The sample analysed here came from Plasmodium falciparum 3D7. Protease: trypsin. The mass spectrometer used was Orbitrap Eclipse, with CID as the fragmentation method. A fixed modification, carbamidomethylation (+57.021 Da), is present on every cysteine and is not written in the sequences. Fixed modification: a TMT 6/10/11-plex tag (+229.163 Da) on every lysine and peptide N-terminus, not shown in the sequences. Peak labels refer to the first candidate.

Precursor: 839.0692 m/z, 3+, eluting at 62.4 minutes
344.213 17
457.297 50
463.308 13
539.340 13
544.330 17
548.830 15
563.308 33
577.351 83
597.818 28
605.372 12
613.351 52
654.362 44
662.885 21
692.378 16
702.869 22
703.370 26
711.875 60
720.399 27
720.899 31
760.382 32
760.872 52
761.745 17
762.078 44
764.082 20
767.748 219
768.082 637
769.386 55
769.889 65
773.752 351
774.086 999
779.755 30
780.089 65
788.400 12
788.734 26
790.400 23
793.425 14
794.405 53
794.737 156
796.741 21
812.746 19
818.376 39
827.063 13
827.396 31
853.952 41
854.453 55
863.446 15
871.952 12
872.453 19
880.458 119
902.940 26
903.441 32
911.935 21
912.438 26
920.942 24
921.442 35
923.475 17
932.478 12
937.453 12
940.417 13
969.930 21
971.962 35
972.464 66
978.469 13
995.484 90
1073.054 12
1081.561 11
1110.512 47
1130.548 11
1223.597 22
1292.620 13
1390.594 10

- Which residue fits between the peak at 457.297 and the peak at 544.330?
  Between the peaks lies a gap of 87.033, matching serine (S), for which the residue mass is 87.032.

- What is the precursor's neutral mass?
  2514.186 Da, which is the difference m/z − 1.00728 multiplied by 3.

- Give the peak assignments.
  y2 = 463.308 | y3 = 577.351 | y4 = 692.378 | y5 = 793.425 | y6 = 880.458 | y7 = 995.484 | y8 = 1110.512 | y9 = 1223.597 | y10 = 1390.594 | y12^2 = 902.940 | b1 = 344.213 | b2 = 457.297 | b3 = 544.330 | b6^2 = 563.308 | b10^2 = 818.376 | b13^2 = 969.930 | y12-H3PO4^2 = 853.952 | y13-H3PO4^2 = 937.453 | b4-H3PO4 = 613.351 | b7-H3PO4^2 = 597.818 | b8-H3PO4^2 = 654.362 | b9-H3PO4^2 = 711.875 | b10-H3PO4^2 = 769.386 | b13-H3PO4^2 = 920.942 | b10-H3PO4^2 M+1 = 769.889 | y12-H3PO4^2 M+1 = 854.453 | y12^2 M+1 = 903.441 | b13-H3PO4^2 M+1 = 921.442

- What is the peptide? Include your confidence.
  NISS[+79.9663]GKS[+79.9663]IDDSTDNSK
Estimated probability: 0.99

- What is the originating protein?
  Major facilitator superfamily-related transporter, putative (PF3D7_0614300, C6KSY4), residues 429 to 444.